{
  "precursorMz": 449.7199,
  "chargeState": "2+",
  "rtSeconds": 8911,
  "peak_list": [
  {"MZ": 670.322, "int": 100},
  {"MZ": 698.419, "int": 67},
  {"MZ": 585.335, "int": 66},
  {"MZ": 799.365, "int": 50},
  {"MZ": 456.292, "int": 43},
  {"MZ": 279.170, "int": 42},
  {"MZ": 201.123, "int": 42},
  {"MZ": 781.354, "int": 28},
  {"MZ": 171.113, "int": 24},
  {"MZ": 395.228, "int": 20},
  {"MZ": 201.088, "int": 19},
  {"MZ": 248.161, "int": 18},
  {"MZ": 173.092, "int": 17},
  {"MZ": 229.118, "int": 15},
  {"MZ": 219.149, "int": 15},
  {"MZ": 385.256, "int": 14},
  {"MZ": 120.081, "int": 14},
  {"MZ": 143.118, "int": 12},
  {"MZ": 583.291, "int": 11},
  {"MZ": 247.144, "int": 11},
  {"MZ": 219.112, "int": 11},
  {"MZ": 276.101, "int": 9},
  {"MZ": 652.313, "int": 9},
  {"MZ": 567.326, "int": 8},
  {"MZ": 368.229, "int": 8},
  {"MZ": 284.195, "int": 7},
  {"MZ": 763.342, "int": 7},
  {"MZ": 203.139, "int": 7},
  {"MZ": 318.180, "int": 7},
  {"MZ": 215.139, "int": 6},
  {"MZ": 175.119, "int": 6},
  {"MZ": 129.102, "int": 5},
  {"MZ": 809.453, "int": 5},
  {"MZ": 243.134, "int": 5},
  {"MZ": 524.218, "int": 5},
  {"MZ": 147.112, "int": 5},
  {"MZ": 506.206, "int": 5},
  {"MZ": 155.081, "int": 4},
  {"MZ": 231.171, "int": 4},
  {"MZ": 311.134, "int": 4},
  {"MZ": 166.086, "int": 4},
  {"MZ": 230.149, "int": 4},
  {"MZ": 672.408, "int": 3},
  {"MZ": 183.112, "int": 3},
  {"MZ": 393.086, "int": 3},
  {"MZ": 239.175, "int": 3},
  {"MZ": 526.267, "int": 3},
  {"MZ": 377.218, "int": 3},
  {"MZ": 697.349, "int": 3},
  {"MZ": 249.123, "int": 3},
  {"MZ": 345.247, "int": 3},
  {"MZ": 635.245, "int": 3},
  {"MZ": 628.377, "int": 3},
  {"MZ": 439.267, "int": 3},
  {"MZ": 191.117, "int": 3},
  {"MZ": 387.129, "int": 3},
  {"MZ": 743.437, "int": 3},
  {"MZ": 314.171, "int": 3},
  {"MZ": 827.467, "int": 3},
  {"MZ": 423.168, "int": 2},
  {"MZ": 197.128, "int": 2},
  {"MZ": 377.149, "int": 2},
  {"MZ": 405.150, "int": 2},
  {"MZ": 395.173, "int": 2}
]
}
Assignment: VESGMFTK (0.99)
Intensity explained: 41% | Cleavages seen: 7 of 7 | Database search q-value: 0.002 | Protein match: Phosphoenolpyruvate carboxykinase [GTP] (pckG, A0A0V8RYG4) | Taxon: Schaalia odontolytica | Measured neutral mass: 897.425 Da | Order not fixed by the main ion series: none
Peak assignments:
m/z 120.081: imm. F
m/z 129.102: y1-H2O
m/z 147.112: y1
m/z 201.123: a2
m/z 229.118: b2
m/z 230.149: y2-H2O
m/z 248.161: y2
m/z 276.101: internal SGM
m/z 377.218: y3-H2O
m/z 395.228: y3
m/z 423.168: internal SGMF
m/z 526.267: y4
m/z 583.291: y5
m/z 652.313: y6-H2O
m/z 670.322: y6
m/z 781.354: y7-H2O
m/z 799.365: y7

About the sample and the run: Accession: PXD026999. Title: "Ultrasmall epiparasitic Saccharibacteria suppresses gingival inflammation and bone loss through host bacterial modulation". Taxon: Schaalia odontolytica. The sample: material: cell wall; medium: brain heart infusion (BHI) broth; time: 24 h growth; extract: mutanolysin-released cell wall proteins. Proteolysis was carried out with trypsin. Mass spectrometer used: Orbitrap Fusion.